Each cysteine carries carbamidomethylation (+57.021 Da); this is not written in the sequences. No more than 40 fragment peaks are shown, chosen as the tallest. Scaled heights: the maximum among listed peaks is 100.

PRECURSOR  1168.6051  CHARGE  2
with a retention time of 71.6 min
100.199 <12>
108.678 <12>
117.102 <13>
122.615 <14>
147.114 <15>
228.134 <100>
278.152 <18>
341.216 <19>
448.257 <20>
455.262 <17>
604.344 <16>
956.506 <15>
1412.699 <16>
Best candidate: VQLNIQDLLQM[Oxidation]QYEGVAVMK (prob. 0.90)
Elemental formula: C102H170N26O32S2
Monoisotopic mass: 2335.1916 Da
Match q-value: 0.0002
Source protein: Ras GTPase-activating-like protein IQGAP2 (IQGAP2, Q13576)
Protein's organism: Homo sapiens
Measured neutral mass: 2335.196 Da
Stretches of unproven order: V1-Q2, I5-L8, L9-E14, G15-V16, A17-V18
Fragment assignments:
147.114	y1
228.134	b2
278.152	y2
341.216	b3
448.257	y4
455.262	b4
604.344	y6
1412.699	y12

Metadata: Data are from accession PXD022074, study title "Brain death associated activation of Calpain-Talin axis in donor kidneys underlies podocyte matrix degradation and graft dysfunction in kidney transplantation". This sample is of Homo sapiens origin. Conditions of this sample: run type: fraction series; material: kidney cortex biopsy, pooled; fraction: gel slice 05. Enzyme: trypsin. Mass spectrometer: Q Exactive HF.